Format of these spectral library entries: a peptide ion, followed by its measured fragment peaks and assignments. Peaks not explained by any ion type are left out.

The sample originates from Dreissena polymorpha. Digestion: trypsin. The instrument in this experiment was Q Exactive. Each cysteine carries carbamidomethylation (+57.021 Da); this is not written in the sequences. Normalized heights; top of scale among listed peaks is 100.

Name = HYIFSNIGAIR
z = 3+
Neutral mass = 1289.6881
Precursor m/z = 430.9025
(110.071, 25) immonium H
(112.087, 4) immonium R-NH3
(120.081, 45) immonium F
(136.076, 25) immonium Y
(143.118, 5) int(IG-CO)
(158.092, 8) y(1)-NH3
(171.112, 2) int(IG)
(175.119, 41) y(1)
(242.149, 5) int(IGA)
(249.159, 4) int(YI-CO)
(271.177, 11) y(2)-NH3
(273.134, 17) a(2)
(277.153, 3) int(YI)
(288.203, 12) y(2)
(301.129, 39) b(2)
(359.239, 18) y(3)
(396.202, 25) b(3)-H2O
(399.232, 5) y(4)-NH3
(414.213, 27) b(3)
(416.261, 100) y(4)
(529.349, 10) y(5)
(533.287, 2) a(4)
(561.283, 15) b(4)
(626.360, 3) y(6)-NH3
(630.304, 9) b(5)-H2O
(648.317, 5) b(5)
(713.393, 2) y(7)-NH3
(744.352, 8) b(6)-H2O
(762.357, 9) b(6)
Confidence: firm

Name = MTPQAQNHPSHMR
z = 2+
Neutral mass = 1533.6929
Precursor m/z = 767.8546
(175.118, 15) y(1)
(226.119, 14) int(PQ)
(627.301, 47) y(5)
(651.807, 100) y(11)++
(764.362, 21) y(6)
(878.416, 18) y(7)
(1077.521, 17) y(9)
(1302.630, 14) y(11)
Confidence: firm

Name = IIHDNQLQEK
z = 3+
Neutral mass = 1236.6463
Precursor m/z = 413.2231
(86.097, 100) immonium L/I
(101.071, 11) immonium Q
(102.055, 8) immonium E
(110.072, 43) immonium H
(129.102, 78) y(1)-H2O
(130.086, 38) y(1)-NH3
(147.113, 48) y(1)
(199.181, 6) a(2)
(223.155, 3) int(IH-CO)
(240.097, 7) int(QE-H2O)
(240.135, 3) b(4)++
(251.149, 15) int(IH)
(253.093, 14) int(HD)
(258.111, 5) int(QE)
(258.144, 16) y(2)-H2O
(276.155, 8) y(2)
(371.690, 10) y(6)-NH3++
(386.201, 15) y(3)-H2O
(387.187, 23) y(3)-NH3
(404.208, 8) y(3)
(479.259, 3) b(4)
(480.219, 3) int(IHDN)
(497.733, 9) y(8)-NH3++
(506.246, 8) y(8)++
(517.299, 8) y(4)
(593.302, 4) b(5)
(628.322, 3) y(5)-NH3
(721.359, 4) b(6)
(857.403, 3) y(7)-NH3
(874.430, 4) y(7)
Confidence: firm

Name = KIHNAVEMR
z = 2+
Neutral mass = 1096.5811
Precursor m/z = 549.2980
(84.081, 100) immonium K-NH3
(86.097, 11) immonium L/I
(110.072, 59) immonium H
(175.119, 23) y(1)
(306.159, 41) y(2)
(428.709, 61) y(7)++
(605.304, 29) y(5)
(719.354, 56) y(6)
(856.409, 44) y(7)
Confidence: firm

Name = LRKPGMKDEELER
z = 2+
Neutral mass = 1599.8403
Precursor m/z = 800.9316
(175.119, 65) y(1)
(253.165, 45) b(2)-NH3
(270.191, 32) b(2)
(398.287, 16) b(3)
(417.242, 11) y(3)
(546.283, 10) y(4)
(675.330, 43) y(5)
(792.416, 100) prec-NH3++
(926.521, 48) b(8)
(1184.600, 12) b(10)
(1203.570, 50) y(10)
(1331.664, 14) y(11)
(1426.738, 17) b(12)
Confidence: firm